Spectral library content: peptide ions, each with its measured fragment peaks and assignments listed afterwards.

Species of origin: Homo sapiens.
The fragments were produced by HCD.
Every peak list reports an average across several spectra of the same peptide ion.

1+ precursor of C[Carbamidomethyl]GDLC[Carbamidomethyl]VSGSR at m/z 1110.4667
116.017:1;
122.504:1;
133.043:10 a1;
141.372:1;
160.168:1;
175.119:12 y1;
178.065:3;
179.048:2;
193.995:1;
209.150:2;
225.762:1;
258.601:1;
262.152:2 y2;
267.031:1;
272.173:2;
276.102:2;
278.761:1;
289.097:2;
319.173:3 y3;
321.067:2;
324.136:2;
326.157:2;
333.087:2 b3;
342.559:2;
363.572:2;
389.180:2;
406.206:3 y4;
430.846:1;
453.495:1;
470.319:2;
495.183:2;
505.273:2 y5;
592.642:1;
606.203:3 b5;
648.280:3 y6-NH3;
665.306:2 y6;
693.283:2;
705.269:8 b6;
738.276:1;
751.041:2;
778.389:100 y7;
822.983:1;
876.398:2 y8-NH3;
893.420:6 y8;
922.419:3;
956.808:2;
960.429:2;
960.760:2;
963.337:2;
991.087:2;
993.372:2;
1013.126:2;
1017.412:2;
1019.458:19;
1020.730:2;
1020.935:2;
1035.738:2;
1068.449:3;
1076.434:2;
1080.457:5;
1092.461:30 precursor-H2O;
1093.443:78 precursor-NH3;
1095.397:2;
1099.693:3
Estimated confidence: 0.98

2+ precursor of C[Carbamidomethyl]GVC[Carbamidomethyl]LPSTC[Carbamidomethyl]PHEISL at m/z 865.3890
110.071:2 imm. H;
120.081:2;
127.050:5;
129.102:4;
133.043:26 a1;
136.076:6;
169.097:4;
171.113:6;
175.119:4;
179.048:5;
190.065:4 a2;
199.108:5;
218.060:42 b2;
220.093:4;
226.119:6;
235.120:7 PH internal;
238.118:6;
246.127:13 C[Carbamidomethyl]L-CO internal;
256.129:4;
260.107:7 VC[Carbamidomethyl] internal;
262.086:2 TC[Carbamidomethyl] internal;
264.134:5;
267.109:4 HE internal;
270.091:6;
274.122:10 C[Carbamidomethyl]L internal;
276.102:2;
278.150:2;
283.141:8;
289.133:29 a3;
292.130:4;
300.102:2;
309.156:4;
317.128:100 b3;
319.124:4;
328.168:4;
331.143:2;
334.156:11;
339.203:2;
343.144:2;
357.196:2;
364.162:9 PHE internal;
369.159:6;
382.210:2;
383.139:4;
385.191:12;
386.150:22;
400.165:16;
402.218:4;
430.214:7 GVC[Carbamidomethyl]L internal;
434.153:5;
446.171:2 PSTC[Carbamidomethyl] internal;
447.239:2;
449.163:14 a4;
454.212:6;
460.132:5;
471.239:6;
477.159:44 b4;
477.245:9 PHEI internal;
479.157:4;
491.174:11;
499.234:8;
517.226:4;
545.219:8;
562.249:23 a5;
570.771:5 y10++;
590.244:15 b5;
592.234:2;
598.322:7 y5;
601.295:5;
613.276:6;
637.275:5;
652.290:5;
656.272:2;
680.284:12 PSTC[Carbamidomethyl]PH internal;
695.374:36 y6;
714.828:12;
715.328:14;
781.329:7;
791.320:5;
809.325:37;
825.359:5;
837.496:2;
855.405:5 y7;
894.410:5;
904.393:5;
922.410:47;
956.451:2 y8;
991.432:4;
1002.977:2;
1003.467:4;
1009.441:10;
1043.484:4 y9;
1082.441:6;
1122.528:8 y10-H2O;
1140.537:84 y10;
1173.524:5;
1195.523:2;
1230.545:6;
1253.619:10 y11;
1413.653:9 y12
Estimated confidence: 0.99

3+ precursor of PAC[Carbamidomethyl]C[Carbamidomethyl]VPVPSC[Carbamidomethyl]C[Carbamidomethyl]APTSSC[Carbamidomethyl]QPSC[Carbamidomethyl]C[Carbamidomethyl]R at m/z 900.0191
133.043:14 imm. C(cam);
157.097:3 PS-CO internal;
169.097:4 b2;
169.133:4 VP-CO internal;
171.113:6 PT-CO internal;
175.119:8 y1;
178.064:4;
181.097:3 PT-H2O internal;
185.092:6 PS internal;
197.128:4 VP internal;
199.109:5 PT internal;
202.118:3;
230.060:3 SC[Carbamidomethyl]-H2O internal;
232.075:2 AC[Carbamidomethyl] internal;
236.103:3;
238.119:1;
248.070:3 SC[Carbamidomethyl] internal;
266.150:3;
268.129:4;
289.097:3 C[Carbamidomethyl]Q internal;
299.118:2;
301.097:6;
301.133:3 a3;
307.141:4;
317.092:3;
317.129:4;
321.069:8 C[Carbamidomethyl]C[Carbamidomethyl] internal;
323.136:12;
325.151:3;
327.113:13 PSC[Carbamidomethyl]-H2O internal;
329.129:26 b3;
335.151:11 y2;
337.187:7;
340.136:6 y5++;
343.145:3;
345.123:11 PSC[Carbamidomethyl] internal;
354.215:5;
355.161:3;
362.150:5;
392.107:5 AC[Carbamidomethyl]C[Carbamidomethyl] internal;
395.161:2 y6-H2O++;
398.116:2;
398.150:12;
414.145:14;
420.137:7 C[Carbamidomethyl]C[Carbamidomethyl]V internal;
433.187:3;
445.223:3;
457.188:2;
461.164:4 a4;
467.173:5;
469.225:3;
477.159:7;
485.182:13;
489.159:23 b4;
495.180:9 y3;
497.219:28;
505.155:11 PSC[Carbamidomethyl]C[Carbamidomethyl] internal;
525.251:4;
548.194:8;
558.181:7;
560.233:15 a5;
576.192:24 PSC[Carbamidomethyl]C[Carbamidomethyl]A internal;
582.211:7 y4;
588.228:65 b5;
594.272:4;
616.258:3;
657.288:5 a6;
661.261:11 y5-H2O;
661.754:4 y11-NH3++;
662.242:6 y5-NH3;
670.264:32 y11++;
679.267:100 y5;
681.261:8;
685.281:24 b6;
693.340:9;
701.278:3 PVPSC[Carbamidomethyl]C[Carbamidomethyl] internal;
705.785:5 y12++;
756.280:3;
756.355:13 a7;
772.312:8;
774.297:5;
784.350:92 b7;
790.301:4 y6-NH3;
807.326:16 y6;
881.403:3 b8;
948.851:4 y16-H2O++;
957.857:31 y16++;
967.357:15 y7;
968.348:6 y7 M+1;
968.448:1;
971.421:4;
1054.387:18 y8;
1125.421:1;
1141.418:18 y9;
1236.443:5;
1242.470:8 y10;
1321.512:5 y11-H2O;
1339.522:62 y11;
1359.528:5 b12;
1410.557:6 y12
Estimated confidence: 0.99

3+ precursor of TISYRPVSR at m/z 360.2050
101.071:10;
107.049:1;
112.087:6 imm. R-NH3;
113.071:2;
115.087:6;
116.071:3;
120.081:2;
124.112:1;
126.091:1;
126.128:1;
129.102:2;
130.061:2;
133.043:2;
136.076:9 imm. Y;
142.123:9;
143.118:6;
144.081:2;
147.113:7;
157.108:2 y1-H2O;
158.093:5 y1-NH3;
169.134:6;
170.060:2;
173.128:1;
175.119:23 y1;
178.087:2;
178.241:1;
187.144:90 a2;
196.134:2;
197.129:3 b2-H2O;
202.119:2;
207.033:1;
208.014:1;
209.012:1;
209.049:1;
214.144:20;
215.138:3 b2;
216.055:1;
223.108:36 SY-CO internal;
229.640:2 y4++;
234.066:1;
237.044:9;
244.141:1 y2-H2O;
245.124:5 y2-NH3;
251.103:5 SY internal;
255.054:2;
262.086:2;
262.152:4 y2;
278.167:1;
282.014:7;
284.095:1;
284.161:1 b3-H2O;
288.169:1;
289.213:1;
299.177:5 y5-NH3++;
301.132:2;
303.146:6;
307.691:3 y5++;
310.766:4;
317.061:2;
325.988:1;
333.189:3;
335.150:1;
342.019:6;
343.016:7;
376.060:2;
379.210:2;
380.711:1 y6-NH3++;
381.211:1;
389.222:5 y6++;
390.178:3;
403.215:2;
407.204:10 SYR internal;
415.222:1;
417.733:4;
423.733:6 y7-H2O++;
424.727:2;
432.203:4;
432.738:100 y7++;
437.730:2;
440.262:3 y4-H2O;
441.244:5 y4-NH3;
458.273:49 y4;
480.276:3 y8-H2O++;
489.281:12 y8++;
504.257:1 SYRP internal;
509.279:1;
537.315:1;
554.341:1;
555.329:1;
575.330:6;
580.318:1;
597.347:14 y5-NH3;
603.325:5 b5-H2O;
662.362:3;
672.347:1;
690.359:4;
708.369:5;
760.411:3 y6-NH3;
847.444:4 y7-NH3
Estimated confidence: 0.99

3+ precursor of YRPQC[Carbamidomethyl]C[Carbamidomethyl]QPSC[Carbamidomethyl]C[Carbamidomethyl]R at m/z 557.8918
101.071:5 imm. Q;
110.072:2;
115.087:3;
116.017:7;
129.103:2;
133.043:28 imm. C(cam);
136.076:6 imm. Y;
139.051:2;
157.098:3 PS-CO internal;
175.119:9 y1;
178.065:14;
185.093:3 PS internal;
226.119:7 PQ internal;
250.145:6;
261.123:2;
264.143:2 b4-H2O++;
272.656:3;
273.145:3 b4++;
281.659:4;
289.097:6 QC[Carbamidomethyl] internal;
298.653:2;
300.113:8;
303.146:25 b2-NH3;
317.140:11 y2-H2O;
318.124:4 y2-NH3;
320.173:24 b2;
321.069:5 C[Carbamidomethyl]C[Carbamidomethyl] internal;
330.160:7;
333.165:3;
335.151:10 y2;
338.097:2;
339.164:4;
340.137:15 y5++;
342.168:5;
344.158:6 b5-H2O++;
352.671:3;
353.161:8 b5++;
361.675:5;
378.668:2;
386.150:4 PQC[Carbamidomethyl] internal;
387.672:3;
419.178:3;
421.161:2;
424.173:2 b6-H2O++;
433.177:5 b6++;
441.691:2;
449.127:3 QC[Carbamidomethyl]C[Carbamidomethyl] internal;
451.701:3;
475.671:2 y7-NH3++;
478.154:4 y3-NH3;
495.182:20 y3;
497.210:4 b7++;
499.283:6;
512.688:2;
517.290:3 a4;
527.278:22 b4-H2O;
544.303:3;
545.284:18 b4;
546.176:2 PQC[Carbamidomethyl]C[Carbamidomethyl] internal;
549.768:3;
555.686:3 y8-NH3++;
563.208:6;
582.214:16 y4;
588.259:2;
596.230:23;
596.299:6;
614.306:4;
659.314:4;
661.257:8 y5-H2O;
662.242:6 y5-NH3;
668.241:2 y10-NH3++;
669.245:4;
674.238:3 PQC[Carbamidomethyl]C[Carbamidomethyl]Q internal;
676.756:2 y10++;
677.321:4 a5;
679.267:100 y5;
683.261:3;
687.309:14 b5-H2O;
697.278:26;
701.244:2;
705.316:12 b5;
756.333:3;
774.340:5;
789.312:4 y6-H2O;
790.300:11 y6-NH3;
796.346:2;
807.326:7 y6;
808.314:8;
819.347:2;
825.337:7;
837.349:4 a6;
847.341:4 b6-H2O;
861.273:4;
865.347:7 b6;
882.376:3;
950.331:5 y7-NH3;
965.410:5 a7;
967.352:4 y7;
985.367:4;
993.406:7 b7
Estimated confidence: 0.99